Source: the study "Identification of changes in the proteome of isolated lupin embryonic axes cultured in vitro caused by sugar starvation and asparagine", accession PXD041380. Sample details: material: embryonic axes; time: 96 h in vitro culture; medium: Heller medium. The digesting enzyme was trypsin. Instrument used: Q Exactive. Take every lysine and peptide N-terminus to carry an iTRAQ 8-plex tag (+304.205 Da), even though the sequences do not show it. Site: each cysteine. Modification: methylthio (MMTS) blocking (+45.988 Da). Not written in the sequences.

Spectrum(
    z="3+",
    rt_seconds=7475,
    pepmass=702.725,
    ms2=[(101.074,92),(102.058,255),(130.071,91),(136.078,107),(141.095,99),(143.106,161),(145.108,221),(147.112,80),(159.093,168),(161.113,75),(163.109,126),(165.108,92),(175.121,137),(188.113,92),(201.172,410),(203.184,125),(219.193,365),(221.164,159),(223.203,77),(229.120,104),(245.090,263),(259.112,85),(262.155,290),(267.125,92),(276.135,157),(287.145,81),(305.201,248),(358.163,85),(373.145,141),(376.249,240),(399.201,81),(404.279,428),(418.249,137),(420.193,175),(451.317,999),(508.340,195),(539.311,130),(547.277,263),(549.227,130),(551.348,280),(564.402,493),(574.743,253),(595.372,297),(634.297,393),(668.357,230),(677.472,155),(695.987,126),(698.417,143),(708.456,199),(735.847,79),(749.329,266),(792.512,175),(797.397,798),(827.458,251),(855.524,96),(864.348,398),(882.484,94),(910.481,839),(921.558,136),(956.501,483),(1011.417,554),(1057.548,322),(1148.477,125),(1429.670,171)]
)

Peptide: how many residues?
Residues: 12.

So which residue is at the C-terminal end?
K (lysine).

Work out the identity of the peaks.
451.317 is y1 | 564.402 is y2 | 792.512 is y4 | 921.558 is y5 | 376.249 is b1 | 539.311 is b2 | 668.357 is b3 | 797.397 is b4 | 910.481 is b5 | 1057.548 is b6 | 1429.670 is b9 | 882.484 is a5

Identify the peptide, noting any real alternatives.
AYEELFQEDLIK - 99%
Another precursor seems to contribute: VFFEEHFDDGWESR [z=3] - 551.348 is b2 | 634.297 is y5 | 698.417 is b3 | 827.458 is b4 | 864.348 is y7 | 956.501 is b5 | 1011.417 is y8 | 1148.477 is y9